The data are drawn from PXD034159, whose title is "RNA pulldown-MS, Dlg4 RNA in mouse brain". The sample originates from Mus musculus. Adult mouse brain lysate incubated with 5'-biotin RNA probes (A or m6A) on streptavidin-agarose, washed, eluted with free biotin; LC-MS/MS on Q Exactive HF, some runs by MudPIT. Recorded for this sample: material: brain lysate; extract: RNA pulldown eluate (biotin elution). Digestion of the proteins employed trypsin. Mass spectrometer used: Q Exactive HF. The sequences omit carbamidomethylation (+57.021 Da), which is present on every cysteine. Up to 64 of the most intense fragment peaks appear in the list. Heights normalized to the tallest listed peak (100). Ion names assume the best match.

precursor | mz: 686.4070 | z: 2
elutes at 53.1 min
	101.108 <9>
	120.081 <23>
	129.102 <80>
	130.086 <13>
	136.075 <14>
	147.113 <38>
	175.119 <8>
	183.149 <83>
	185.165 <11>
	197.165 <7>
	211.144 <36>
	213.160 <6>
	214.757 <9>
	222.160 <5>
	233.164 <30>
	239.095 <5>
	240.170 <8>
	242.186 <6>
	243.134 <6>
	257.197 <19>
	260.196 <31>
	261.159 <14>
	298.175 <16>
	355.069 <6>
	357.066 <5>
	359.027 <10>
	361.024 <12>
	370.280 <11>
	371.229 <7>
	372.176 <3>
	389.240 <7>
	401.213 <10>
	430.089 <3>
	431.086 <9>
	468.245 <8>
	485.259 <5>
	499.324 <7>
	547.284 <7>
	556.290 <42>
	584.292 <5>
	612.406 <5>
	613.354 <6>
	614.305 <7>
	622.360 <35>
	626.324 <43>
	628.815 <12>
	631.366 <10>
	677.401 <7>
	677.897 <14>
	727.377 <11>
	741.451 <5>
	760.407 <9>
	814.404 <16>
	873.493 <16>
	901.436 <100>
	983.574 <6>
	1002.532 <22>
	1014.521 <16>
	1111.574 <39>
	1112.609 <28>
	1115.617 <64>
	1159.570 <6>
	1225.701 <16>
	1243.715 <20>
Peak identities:
101.108,a1+
129.102,y1-H2O+
130.086,y1-NH3+
147.113,y1+
240.170,b2-NH3+
242.186,y2-H2O+
257.197,b2+
260.196,y2+
370.280,b3+
371.229,b6++
372.176,internal ELE
389.240,y3+
485.259,internal LELE
499.324,b4+
612.406,b5+
613.354,b10++
622.360,y10++
631.366,y5+
677.401,precursor-H2O++
677.897,precursor-NH3++
741.451,b6+
760.407,y6+
873.493,y7+
983.574,b8+
1002.532,y8+
1112.609,b9+
1115.617,y9+
1225.701,b10+
1243.715,y10+
Peptide candidates: {"KKLELELEELK": "99%"}
Mods: none
Molecular formula: C62H110N14O20
Error: -1.9 ppm
Explained intensity: 44%
Cleavages seen: 9 of 10
Protein: Myosin-14 (Myh14, Q6URW6)
Protein's organism: Mus musculus
Stretches of unproven order: L7-E8
Probable co-eluting peptide: FLPISSTPQPER [z=2] - y1+ 175.119, b2+ 261.159, y3+ 401.213, y5+ 626.324, y6+ 727.377, y7+ 814.404, y8+ 901.436, y9+ 1014.521, y10+ 1111.574